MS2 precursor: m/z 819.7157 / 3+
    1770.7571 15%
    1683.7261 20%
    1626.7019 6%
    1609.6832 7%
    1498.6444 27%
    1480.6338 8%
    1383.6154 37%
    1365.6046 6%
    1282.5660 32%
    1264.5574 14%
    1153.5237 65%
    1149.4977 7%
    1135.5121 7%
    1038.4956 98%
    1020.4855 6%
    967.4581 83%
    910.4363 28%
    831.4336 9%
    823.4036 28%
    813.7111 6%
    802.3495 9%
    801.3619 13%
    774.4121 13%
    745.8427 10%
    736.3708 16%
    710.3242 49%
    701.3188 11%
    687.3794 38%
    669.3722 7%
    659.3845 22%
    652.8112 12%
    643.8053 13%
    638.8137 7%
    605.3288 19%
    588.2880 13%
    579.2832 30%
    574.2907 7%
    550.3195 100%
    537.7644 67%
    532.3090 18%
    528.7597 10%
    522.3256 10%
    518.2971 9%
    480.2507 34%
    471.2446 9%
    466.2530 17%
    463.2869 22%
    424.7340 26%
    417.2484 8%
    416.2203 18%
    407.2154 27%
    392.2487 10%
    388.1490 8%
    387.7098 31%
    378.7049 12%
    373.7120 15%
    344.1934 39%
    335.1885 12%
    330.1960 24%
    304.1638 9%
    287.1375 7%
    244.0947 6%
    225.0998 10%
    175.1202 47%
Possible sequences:
1) (+304.21)-SASHSGQDTEDAGSSMSTLER | 0.99
PTMs: a TMTpro tag on the N-terminus
Theoretical neutral mass: 2456.1046 Da
Error: +8.4 ppm
Cleavages seen: 20 of 20
Source protein: Netrin receptor DCC (Dcc, P70211)
Residues: 1202-1222
Residues the ladder does not order: none
Annotated peaks:
175.1202,y1 +R
304.1638,y2 +E
417.2484,y3 +L
518.2971,y4 +T
605.3288,y5 +S
736.3708,y6 +M
823.4036,y7 +S
910.4363,y8 +S
967.4581,y9 +G
1038.4956,y10 +A
1153.5237,y11 +D
1282.5660,y12 +E
1383.6154,y13 +T
1498.6444,y14 +D
1626.7019,y15 +Q
1683.7261,y16 +G
1770.7571,y17 +S
392.2487,b1 +(+304.21)-S
463.2869,b2 +A
550.3195,b3 +S
687.3794,b4 +H
344.1934,b4++
774.4121,b5 +S
387.7098,b5++
831.4336,b6 +G
416.2203,b6++
480.2507,b7++ +Q
537.7644,b8++ +D
588.2880,b9++ +T
652.8112,b10++ +E
710.3242,b11++ +D
745.8427,b12++ +A
287.1375,y2-NH3
1020.4855,y10-H2O
1135.5121,y11-H2O
1264.5574,y12-H2O
1365.6046,y13-H2O
1480.6338,y14-H2O
1609.6832,y15-NH3
532.3090,b3-H2O
669.3722,b4-H2O
335.1885,b4-H2O++
378.7049,b5-H2O++
407.2154,b6-H2O++
471.2446,b7-H2O++
528.7597,b8-H2O++
579.2832,b9-H2O++
643.8053,b10-H2O++
701.3188,b11-H2O++
522.3256,a3
659.3845,a4
813.7111,precursor-H2O+++
225.0998,internal SH
244.0947,internal QD
388.1490,internal SGQD

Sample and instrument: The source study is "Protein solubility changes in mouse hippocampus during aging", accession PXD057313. Biological source: Mus musculus. The sample: run type: fraction series; material: hippocampus; fraction: 11. The sample was digested using trypsin. Instrument: Orbitrap Exploris 480; fragmentation: HCD.